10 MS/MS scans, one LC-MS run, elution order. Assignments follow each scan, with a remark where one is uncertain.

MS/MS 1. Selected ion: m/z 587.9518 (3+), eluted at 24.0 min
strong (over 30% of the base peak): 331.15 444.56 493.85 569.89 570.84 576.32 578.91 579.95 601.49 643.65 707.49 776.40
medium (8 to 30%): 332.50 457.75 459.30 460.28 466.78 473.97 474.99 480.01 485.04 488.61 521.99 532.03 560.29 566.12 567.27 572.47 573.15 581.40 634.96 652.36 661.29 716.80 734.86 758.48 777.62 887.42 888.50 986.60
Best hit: [Carbamidomethyl]-ADGNSVTQGVDTTQPSK [55%]
Interpreted peaks:
- y3, 331.15
- b9^2+, 444.56
- y9-18^2+, 457.75
- y4, 459.30
- y9^2+, 466.78
- b10^2+, 493.85
- y5, 560.29
- y11-18^2+, 572.47
- y11^2+, 581.40
- b13^2+, 652.36
- y6, 661.29
- b14-18^2+, 707.49
- b14^2+, 716.80
- y7, 776.40
- b9, 887.42
- b9 iso1, 888.50
- b10, 986.60

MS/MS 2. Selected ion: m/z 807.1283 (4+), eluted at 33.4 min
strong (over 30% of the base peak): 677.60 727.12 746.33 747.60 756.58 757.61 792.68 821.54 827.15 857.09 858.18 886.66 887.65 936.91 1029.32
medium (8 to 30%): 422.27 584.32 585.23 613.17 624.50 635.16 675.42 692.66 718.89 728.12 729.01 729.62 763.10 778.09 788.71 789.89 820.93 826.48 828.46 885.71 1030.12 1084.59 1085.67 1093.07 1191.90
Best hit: RPQYSNPPVQGEVMEGADN[Deamidated]QGAGEQGRPVR isolated at M+1 [25%]; else RPQYSNPPVQ[Deamidated]GEVMEGADNQGAGEQ[Deamidated]GRPVR [15%]; else RPQYSNPPVQ[Deamidated]GEVMEGADNQ[Deamidated]GAGEQGRPVR [15%]; else RPQYSNPPVQ[Deamidated]GEVMEGADN[Deamidated]QGAGEQGRPVR [10%]
Interpreted peaks, assuming the first:
- b7^2+, 422.27
- y5, 584.32
- b11^2+, 613.17
- b12^2+, 677.60
- b13^2+, 727.12
- y21^3+, 729.62
- b6, 746.33
- b14^2+, 792.68
- y16^2+, 821.54
- b7-17, 826.48
- y24^3+, 827.15
- b15^2+, 857.09
- b16^2+, 885.71
- y17^2+, 886.66
- y18^2+, 936.91
- y20^2+, 1029.32
- y21-18^2+, 1084.59
- y23^2+, 1191.90

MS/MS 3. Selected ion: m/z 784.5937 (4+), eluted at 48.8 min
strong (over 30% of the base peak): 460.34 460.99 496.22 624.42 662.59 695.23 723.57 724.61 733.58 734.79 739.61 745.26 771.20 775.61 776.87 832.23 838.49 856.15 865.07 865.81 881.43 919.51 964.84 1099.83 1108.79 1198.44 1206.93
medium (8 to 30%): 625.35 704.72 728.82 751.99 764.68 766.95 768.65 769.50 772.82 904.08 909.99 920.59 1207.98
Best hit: SDEYNSHDEYTC[Carbamidomethyl]QVAQGSGSPVVQSFSR isolated at M+1 [15%]; else SDEYN[Deamidated]SHDEYTC[Carbamidomethyl]QVAQGSGSPVVQSFSR [15%]; else SDEYNSHDEYTC[Carbamidomethyl]QVAQ[Deamidated]GSGSPVVQSFSR [15%]; else SDEYNSHDEYTC[Carbamidomethyl]Q[Deamidated]VAQGSGSPVVQSFSR [10%]
Interpreted peaks, assuming the first:
- y4, 496.22
- y5, 624.42
- y5 iso1, 625.35
- y6, 723.57
- b14^2+, 865.07
- y8, 919.51
- y8 iso1, 920.59
- b16^2+, 964.84
- b20^2+, 1108.79
- b22^2+, 1206.93

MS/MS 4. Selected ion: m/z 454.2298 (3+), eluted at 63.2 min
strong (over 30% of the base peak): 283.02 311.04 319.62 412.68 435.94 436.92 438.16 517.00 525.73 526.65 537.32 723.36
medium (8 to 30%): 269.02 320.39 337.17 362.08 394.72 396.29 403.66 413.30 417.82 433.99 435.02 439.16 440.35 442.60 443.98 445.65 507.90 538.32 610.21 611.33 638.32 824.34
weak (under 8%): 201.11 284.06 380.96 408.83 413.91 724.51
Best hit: FYPSDITVTW[Trp->Kynurenin]K [90%]
Interpreted peaks:
- y4^2+, 269.02
- a2, 283.02
- b2, 311.04
- y5^2+, 319.62
- y2, 337.17
- b6^2+, 362.08
- b7-18^2+, 403.66
- b7^2+, 412.68
- y7^2+, 433.99
- y3, 438.16
- y3 iso1, 439.16
- y9^2+, 525.73
- y4, 537.32
- y4 iso1, 538.32
- b5, 610.21
- b5 iso1, 611.33
- y5, 638.32
- b6, 723.36
- b6 iso1, 724.51
- b7, 824.34

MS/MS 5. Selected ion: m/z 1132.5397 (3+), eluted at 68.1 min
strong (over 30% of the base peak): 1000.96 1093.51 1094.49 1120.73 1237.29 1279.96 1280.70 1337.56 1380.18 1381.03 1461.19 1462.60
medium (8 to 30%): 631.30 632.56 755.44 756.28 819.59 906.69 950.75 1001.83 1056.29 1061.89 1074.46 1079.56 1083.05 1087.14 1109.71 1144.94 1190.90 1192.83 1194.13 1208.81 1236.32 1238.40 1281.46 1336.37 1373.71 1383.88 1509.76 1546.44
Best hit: Q[Deamidated]SSGLYSLSSVVSVTSSSQPVTC[Carbamidomethyl]NVAHPATNTK isolated at M+1 [45%]; else Q[Deamidated]SSGLYSLSSVVSVTSSSQ[Deamidated]PVTC[Carbamidomethyl]NVAHPATNTK [20%]; else QSSGLYSLSSVVSVTSSSQPVTC[Carbamidomethyl]N[Deamidated]VAHPATNTK isolated at M+1 [10%]
Interpreted peaks, assuming the first:
- y6, 631.30
- y14^2+, 755.44
- y15^2+, 819.59
- y17^2+, 906.69
- y19^2+, 1000.96
- b22-18^2+, 1083.05
- y21^2+, 1093.51
- y23^2+, 1192.83
- y24^2+, 1236.32
- y25^2+, 1279.96
- y26^2+, 1336.37
- b27-18^2+, 1373.71
- y27^2+, 1380.18
- y28^2+, 1461.19
- y14, 1509.76
- y30^2+, 1546.44

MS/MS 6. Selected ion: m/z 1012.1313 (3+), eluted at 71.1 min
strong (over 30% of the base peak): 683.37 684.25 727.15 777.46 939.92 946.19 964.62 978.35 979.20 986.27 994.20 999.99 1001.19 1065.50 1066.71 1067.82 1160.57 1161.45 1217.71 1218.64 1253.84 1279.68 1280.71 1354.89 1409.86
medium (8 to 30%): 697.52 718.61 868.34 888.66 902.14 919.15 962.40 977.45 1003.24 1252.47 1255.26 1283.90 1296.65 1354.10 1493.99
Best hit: TPQNSADC[Carbamidomethyl]TYNLSSTLTLTSTQYN[Deamidated]SHK isolated at M+1 [35%]; else TPQN[Deamidated]SADC[Carbamidomethyl]TYNLSSTLTLTSTQYNSHK isolated at M+1 [20%]; else TPQ[Deamidated]NSADC[Carbamidomethyl]TYN[Deamidated]LSSTLTLTSTQYNSHK [15%]; else TPQ[Deamidated]N[Deamidated]SADC[Carbamidomethyl]TYNLSSTLTLTSTQYNSHK [10%]
Interpreted peaks, assuming the first:
- y12^2+ or b7-17, 697.52
- b13^2+, 727.15
- y6, 777.46
- b16-18^2+, 868.34
- b17-18^2+, 919.15
- y25^3+, 946.19
- y26^3+, 978.35
- y20^2+, 1160.57
- b11, 1252.47
- y22^2+, 1253.84
- y24^2+, 1354.10

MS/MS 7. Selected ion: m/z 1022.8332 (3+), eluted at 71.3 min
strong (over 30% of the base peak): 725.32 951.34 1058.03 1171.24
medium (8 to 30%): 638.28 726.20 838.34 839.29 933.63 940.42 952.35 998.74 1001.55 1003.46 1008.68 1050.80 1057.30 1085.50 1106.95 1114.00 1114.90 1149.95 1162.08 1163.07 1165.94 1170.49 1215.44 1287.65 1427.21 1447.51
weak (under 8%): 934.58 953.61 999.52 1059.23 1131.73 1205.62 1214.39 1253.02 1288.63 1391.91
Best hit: VLYDAEISQIHQSVTDTN[Deamidated]VILSM[Oxidation]DNSR isolated at M+1 [60%]; else VLYDAEISQIHQ[Deamidated]SVTDTNVILSM[Oxidation]DNSR isolated at M+1 [25%]
Interpreted peaks, assuming the first:
- y5, 638.28
- y6, 725.32
- y6 iso1, 726.20
- y7, 838.34
- y7 iso1, 839.29
- y8 or b17^2+, 951.34
- b9-18, 1001.55
- b18^2+, 1008.68
- y9, 1050.80
- b19^2+, 1058.03
- b20^2+, 1114.90
- y20^2+, 1131.73
- b21-18^2+, 1162.08
- b21^2+, 1171.24
- b22-18^2+, 1205.62
- y22^2+, 1253.02
- y25^2+, 1427.21

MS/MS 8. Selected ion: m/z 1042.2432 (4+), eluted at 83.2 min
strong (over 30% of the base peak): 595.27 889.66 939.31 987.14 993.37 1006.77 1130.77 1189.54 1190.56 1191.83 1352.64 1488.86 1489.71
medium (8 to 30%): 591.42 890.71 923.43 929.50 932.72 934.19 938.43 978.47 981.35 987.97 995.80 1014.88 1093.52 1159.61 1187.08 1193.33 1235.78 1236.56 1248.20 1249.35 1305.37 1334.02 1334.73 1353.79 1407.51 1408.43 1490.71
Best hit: VYTMGPPREELSSRSVSLTC[Carbamidomethyl]MIN[Deamidated]GFYPSDISVEWEK [50%]; else VYTMGPPREELSSRSVSLTC[Carbamidomethyl]MINGFYPSDISVEWEK isolated at M+1 [15%]
Interpreted peaks, assuming the first:
- y4, 591.42
- y10^2+, 595.27
- b26^3+, 993.37
- b18^2+, 995.80
- b30^3+, 1130.77
- b31^3+, 1159.61
- y10, 1189.54
- b21^2+, 1191.83
- b33^3+, 1235.78
- b22^2+, 1248.20
- b24^2+, 1334.02
- y11, 1352.64
- y11 iso1, 1353.79
- b25^2+, 1407.51

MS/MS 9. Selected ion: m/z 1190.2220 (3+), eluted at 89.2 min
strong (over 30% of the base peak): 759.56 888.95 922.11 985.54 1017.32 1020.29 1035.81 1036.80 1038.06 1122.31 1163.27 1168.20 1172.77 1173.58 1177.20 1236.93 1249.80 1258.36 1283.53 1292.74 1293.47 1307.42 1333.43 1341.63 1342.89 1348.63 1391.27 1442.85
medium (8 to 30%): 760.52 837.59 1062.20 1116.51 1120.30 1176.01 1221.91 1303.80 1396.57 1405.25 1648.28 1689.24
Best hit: TPEVTC[Carbamidomethyl]VVVDVSQDDPEVQ[Deamidated]FTWYINNEQVR isolated at M+1 [50%]; else TPEVTC[Carbamidomethyl]VVVDVSQ[Deamidated]DDPEVQFTWYINNEQVR isolated at M+1 [5%]
Interpreted peaks, assuming the first:
- y6, 759.56
- y6 iso1, 760.52
- b18^2+ or b9, 985.54
- y16^2+, 1020.29
- y8, 1035.81
- y8 iso1, 1036.80
- y9, 1221.91
- b22-18^2+, 1258.36
- y22^2+, 1341.63
- b23^2+, 1348.63
- y23^2+, 1391.27
- b24-18^2+, 1396.57
- b24^2+, 1405.25

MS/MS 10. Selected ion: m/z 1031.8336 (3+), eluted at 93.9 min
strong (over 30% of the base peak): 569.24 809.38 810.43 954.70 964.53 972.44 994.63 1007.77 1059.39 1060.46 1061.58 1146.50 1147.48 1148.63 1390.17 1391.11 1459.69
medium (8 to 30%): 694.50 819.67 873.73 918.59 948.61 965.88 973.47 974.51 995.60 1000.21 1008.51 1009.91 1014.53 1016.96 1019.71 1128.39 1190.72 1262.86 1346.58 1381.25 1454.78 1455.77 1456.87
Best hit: LVTPTPGLTLTC[Carbamidomethyl]TVSGFSLSSYDM[Oxidation]GW[Dioxidation]VR [35%]
Interpreted peaks:
- b17^2+, 873.73
- b19-18^2+, 964.53
- b20^2+, 1016.96
- y9, 1148.63
- b23-18^2+, 1190.72
- y25^2+, 1391.11
- b14, 1454.78
- b14 iso1, 1455.77

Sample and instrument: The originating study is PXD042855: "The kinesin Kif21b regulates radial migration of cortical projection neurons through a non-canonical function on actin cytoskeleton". Taxon: Mus musculus. Sample conditions: material: brain cortex; time: embryonic day 18. The digesting enzyme was trypsin. Measured on Orbitrap Exploris 480 (CID). Expect fragment mass errors of up to 0.5 m/z.